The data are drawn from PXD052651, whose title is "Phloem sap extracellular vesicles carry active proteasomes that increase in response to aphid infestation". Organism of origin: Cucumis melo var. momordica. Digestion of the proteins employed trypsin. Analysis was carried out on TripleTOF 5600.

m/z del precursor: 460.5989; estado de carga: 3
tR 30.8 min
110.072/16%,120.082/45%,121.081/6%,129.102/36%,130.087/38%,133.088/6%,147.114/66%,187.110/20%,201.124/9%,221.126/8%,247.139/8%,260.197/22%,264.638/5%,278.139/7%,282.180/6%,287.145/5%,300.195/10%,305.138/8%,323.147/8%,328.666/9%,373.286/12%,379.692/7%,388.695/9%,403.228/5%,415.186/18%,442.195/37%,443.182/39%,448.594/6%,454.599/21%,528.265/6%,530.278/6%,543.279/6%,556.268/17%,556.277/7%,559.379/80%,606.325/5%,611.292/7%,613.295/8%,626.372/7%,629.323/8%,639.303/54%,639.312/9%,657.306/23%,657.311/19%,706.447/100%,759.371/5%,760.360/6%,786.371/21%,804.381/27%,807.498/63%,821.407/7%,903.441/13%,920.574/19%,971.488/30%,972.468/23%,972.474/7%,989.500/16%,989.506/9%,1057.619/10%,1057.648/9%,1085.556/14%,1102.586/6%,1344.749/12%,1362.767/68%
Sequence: QGHHLTFVSLLK
Estimated confidence: 99%
Alternative assignments: none
Chemical formula: C64H102N18O16
Calculated monoisotopic mass: 1378.7721 Da
Error: +2.0 ppm
Cleavages seen: 9 of 11
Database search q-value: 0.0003
Source protein: Cysteine proteinase inhibitor 5-like (E6C27_scaffold529G00310, A0A5A7TBL3)
Protein positions: 33-44
Species: Cucumis melo
Neutral mass: 1378.775 Da
Order not shown by the fragments: G2-H3, V8-S9
Marked peaks: 147.114 = y1 +K | 260.197 = y2 +L | 373.286 = y3 +L | 559.379 = y5 +VS | 706.447 = y6 +F | 807.498 = y7 +T | 920.574 = y8 +L | 1057.648 = y9 +H | 626.372 = y11 2+ +GH | 323.147 = b3 +QGH | 287.145 = b5 2+ +HL | 821.407 = b7 +TF | 129.102 = y1-H2O | 130.087 = y1-NH3 | 305.138 = b3-H2O | 442.195 = b4-H2O | 443.182 = b4-NH3 | 556.268 = b5-NH3 | 278.139 = b5-H2O 2+ | 657.311 = b6-NH3 | 328.666 = b6-H2O 2+ | 804.381 = b7-NH3 | 903.441 = b8-NH3 | 989.500 = b9-H2O | 1102.586 = b10-H2O | 454.599 = p-H2O 3+ | 187.110 = internal-VS | 201.124 = internal-SL | 282.180 = internal-VSL-H2O | 300.195 = internal-VSL | 110.072 = immonium H | 120.082 = immonium F